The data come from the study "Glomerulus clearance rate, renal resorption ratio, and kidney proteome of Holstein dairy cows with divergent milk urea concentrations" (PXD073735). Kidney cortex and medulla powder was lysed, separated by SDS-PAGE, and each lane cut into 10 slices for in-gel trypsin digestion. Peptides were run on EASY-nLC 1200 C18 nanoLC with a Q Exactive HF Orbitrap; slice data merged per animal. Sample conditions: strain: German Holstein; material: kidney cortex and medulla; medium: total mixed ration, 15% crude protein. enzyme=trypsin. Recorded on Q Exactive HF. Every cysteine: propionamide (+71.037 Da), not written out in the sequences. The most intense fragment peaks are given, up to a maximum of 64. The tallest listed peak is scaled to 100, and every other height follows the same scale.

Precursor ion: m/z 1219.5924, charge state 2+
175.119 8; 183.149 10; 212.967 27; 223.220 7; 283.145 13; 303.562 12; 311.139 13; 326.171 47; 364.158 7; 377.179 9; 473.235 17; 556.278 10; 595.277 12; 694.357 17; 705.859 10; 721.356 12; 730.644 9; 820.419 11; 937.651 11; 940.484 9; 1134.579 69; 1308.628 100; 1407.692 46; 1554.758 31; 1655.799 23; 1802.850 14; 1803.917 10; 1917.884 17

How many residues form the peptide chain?
The peptide is 20 residues long.

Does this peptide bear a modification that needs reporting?
No reportable modification.

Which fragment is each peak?
175.119,y1
377.179,y3
595.277,y5
694.357,y6
1134.579,y10
1308.628,y11
1407.692,y12
1554.758,y13
1655.799,y14
1802.850,y15
1917.884,y16
311.139,b2
283.145,a2
326.171,int PLD
721.356,int PLDFTF

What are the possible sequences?
FYPLDFTFVCPTEIVAFSDR
Est. probability: 99%
Runners-up: -

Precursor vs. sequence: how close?
+1.6 ppm, based on a calculated m/z of 1219.5905.

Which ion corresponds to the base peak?
The signal at m/z 1308.628 corresponds to y11, namely the last 11 residues (CPTEIVAFSDR), charge 1+.

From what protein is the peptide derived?
Peroxiredoxin-2 (PRDX2, Q9BGI3), residues 43 to 62.

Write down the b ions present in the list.
b2.